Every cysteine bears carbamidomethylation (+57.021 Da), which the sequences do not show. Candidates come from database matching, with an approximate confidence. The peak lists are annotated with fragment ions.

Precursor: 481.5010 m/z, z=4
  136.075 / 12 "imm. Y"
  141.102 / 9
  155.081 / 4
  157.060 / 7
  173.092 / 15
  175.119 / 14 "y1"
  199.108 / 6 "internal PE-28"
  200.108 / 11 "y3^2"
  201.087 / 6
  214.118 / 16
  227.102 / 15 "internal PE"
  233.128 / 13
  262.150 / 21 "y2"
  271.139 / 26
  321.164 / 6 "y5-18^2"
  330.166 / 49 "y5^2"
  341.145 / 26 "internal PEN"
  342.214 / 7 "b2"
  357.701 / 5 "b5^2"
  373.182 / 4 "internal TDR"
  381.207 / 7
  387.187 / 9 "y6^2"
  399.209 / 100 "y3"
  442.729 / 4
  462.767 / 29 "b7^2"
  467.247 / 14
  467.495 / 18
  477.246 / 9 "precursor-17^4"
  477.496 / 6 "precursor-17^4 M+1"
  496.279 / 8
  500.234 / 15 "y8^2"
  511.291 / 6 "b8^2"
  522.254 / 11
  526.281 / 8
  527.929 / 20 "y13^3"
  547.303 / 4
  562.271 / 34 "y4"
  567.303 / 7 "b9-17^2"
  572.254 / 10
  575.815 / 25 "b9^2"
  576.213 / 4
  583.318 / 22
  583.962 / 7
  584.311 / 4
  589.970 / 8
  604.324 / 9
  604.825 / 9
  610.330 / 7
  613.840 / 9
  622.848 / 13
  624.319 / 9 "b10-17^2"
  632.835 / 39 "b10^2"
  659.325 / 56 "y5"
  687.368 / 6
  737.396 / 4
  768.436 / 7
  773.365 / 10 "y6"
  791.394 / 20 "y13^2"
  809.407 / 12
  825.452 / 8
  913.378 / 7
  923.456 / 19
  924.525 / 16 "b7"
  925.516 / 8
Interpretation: VK[GG]TDRPLPENPYHSR
Est. probability: 0.99
Theoretical neutral mass: 1921.9759 Da
Error: -0.5 ppm
Intensity explained: 63%
Cleavages seen: 10 of 14
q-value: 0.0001
Residues the ladder does not order: V1-K2, T3-R5, P6-L7

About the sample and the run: Organism of origin: Mus musculus. Sample details: material: macrophages; treatment: interleukin-4; extract: K-ε-GG ubiquitin remnant peptide enrichment. The digesting enzyme was trypsin. Instrument: Q Exactive; fragmentation: HCD.